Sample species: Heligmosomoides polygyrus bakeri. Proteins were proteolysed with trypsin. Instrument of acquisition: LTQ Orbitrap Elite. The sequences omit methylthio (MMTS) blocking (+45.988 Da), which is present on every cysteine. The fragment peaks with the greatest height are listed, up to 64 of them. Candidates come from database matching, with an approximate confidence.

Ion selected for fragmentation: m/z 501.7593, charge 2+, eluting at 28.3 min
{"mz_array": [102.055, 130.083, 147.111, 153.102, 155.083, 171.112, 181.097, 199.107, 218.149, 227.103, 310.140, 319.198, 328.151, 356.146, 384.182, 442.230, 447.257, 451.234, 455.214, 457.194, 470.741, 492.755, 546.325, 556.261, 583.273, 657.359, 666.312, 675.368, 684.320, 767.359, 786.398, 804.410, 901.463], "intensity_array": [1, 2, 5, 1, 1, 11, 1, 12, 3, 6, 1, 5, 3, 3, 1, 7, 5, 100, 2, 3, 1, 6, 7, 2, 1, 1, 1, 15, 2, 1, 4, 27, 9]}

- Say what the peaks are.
  147.111 = y1 +K; 218.149 = y2 +A; 319.198 = y3 +T; 447.257 = y4 +Q; 546.325 = y5 +V; 675.368 = y6 +E; 804.410 = y7 +E; 901.463 = y8 +P; 451.234 = y8++; 199.107 = b2 +TP; 328.151 = b3 +E; 457.194 = b4 +E; 556.261 = b5 +V; 684.320 = b6 +Q; 657.359 = y6-H2O; 786.398 = y7-H2O; 442.230 = y8-H2O++; 181.097 = b2-H2O; 310.140 = b3-H2O; 666.312 = b6-H2O; 767.359 = b7-H2O; 171.112 = a2; 492.755 = parent-H2O++; 227.103 = internal PE; 356.146 = internal PEE; 455.214 = internal PEEV; 583.273 = internal PEEVQ; 102.055 = immonium E

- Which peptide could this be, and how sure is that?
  {"TPEEVQTAK": 0.99}

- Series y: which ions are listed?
  y1, y2, y3, y4, y5, y6, y7 and y8.

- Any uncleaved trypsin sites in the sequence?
  No missed cleavages.

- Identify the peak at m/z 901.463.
  Ion: y8. m/z: 901.463. Corresponds to the last 8 residues (PEEVQTAK), charge 1+.

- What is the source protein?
  Secreted protein (HPBE_LOCUS10409, A0A183FRF5), residues 29 to 37.